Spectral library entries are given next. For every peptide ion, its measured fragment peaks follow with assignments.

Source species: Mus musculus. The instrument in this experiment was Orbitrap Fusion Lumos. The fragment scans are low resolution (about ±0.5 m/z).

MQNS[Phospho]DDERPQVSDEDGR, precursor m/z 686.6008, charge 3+
129.1 ... 18
136.1 ... 92
147.1 ... 15
149.0 ... 27
152.0 ... 24
175.1 ... 24 (y1)
226.1 ... 30
232.1 ... 78 (y2)
243.1 ... 19 (b2-17)
244.2 ... 12
258.1 ... 16
260.1 ... 28 (b2)
273.1 ... 15
274.2 ... 12
296.2 ... 13 (y5^2+)
322.1 ... 15
330.2 ... 22 (y3-17)
340.2 ... 29
348.1 ... 23
428.1 ... 23
432.5 ... 26
433.5 ... 17
462.3 ... 15
476.3 ... 28 (y4)
477.6 ... 14
480.2 ... 13
481.3 ... 13
501.5 ... 13
508.2 ... 19
510.3 ... 15
529.7 ... 12
540.3 ... 15
571.3 ... 20
579.6 ... 28
580.5 ... 25
588.3 ... 17
597.3 ... 14
605.1 ... 15
606.3 ... 19
611.3 ... 19
619.2 ... 29
628.5 ... 24
629.4 ... 24
637.2 ... 19
638.2 ... 16
642.4 ... 15
644.5 ... 69 (y11^2+)
645.3 ... 12
668.4 ... 17
678.3 ... 27 (y6)
699.4 ... 12
701.9 ... 32 (y12^2+)
794.4 ... 23
842.5 ... 30 (y14^2+)
851.1 ... 100 (y15-98^2+)
851.9 ... 13
864.5 ... 27
866.5 ... 14
882.6 ... 16
906.6 ... 29
915.6 ... 12
920.7 ... 14
1002.5 ... 26 (y9)
1003.5 ... 13 (y9 isotope)
Confidence: 0.99

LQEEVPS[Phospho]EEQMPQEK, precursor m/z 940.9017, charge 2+
129.1 ... 12 (y1-18)
131.1 ... 15
136.1 ... 32
147.2 ... 9 (y1)
152.0 ... 9
213.2 ... 7
215.1 ... 6
225.1 ... 19 (b2-17)
226.1 ... 20
227.2 ... 8
240.1 ... 10
241.1 ... 15
242.1 ... 46 (b2)
243.1 ... 12
258.2 ... 25 (y2-18)
259.1 ... 22
272.1 ... 7
276.2 ... 12 (y2)
296.2 ... 8
306.2 ... 6
312.2 ... 9
326.2 ... 9
330.1 ... 7
340.1 ... 11
341.2 ... 6
347.2 ... 8
348.0 ... 8
354.1 ... 19 (b3-17)
355.2 ... 20
356.1 ... 10
358.2 ... 11
369.2 ... 9
370.1 ... 9
371.2 ... 23 (b3)
373.1 ... 10
386.2 ... 8 (y3-18)
387.2 ... 21
404.2 ... 6 (y3)
418.3 ... 7
425.2 ... 9
428.2 ... 6
453.2 ... 18
456.2 ... 6
466.2 ... 11
468.3 ... 7
483.2 ... 11 (b4-17)
484.2 ... 20 (y4-17)
486.2 ... 8
489.3 ... 6
500.3 ... 13 (b4)
501.3 ... 100 (y4)
502.3 ... 24 (y4 isotope)
524.3 ... 24
554.2 ... 8
595.4 ... 13
608.4 ... 9
632.4 ... 14 (y5)
684.3 ... 9
685.4 ... 7
1115.5 ... 24
1116.5 ... 14
1184.6 ... 28 (y10-98)
1185.6 ... 20
1186.6 ... 7
Confidence: 0.99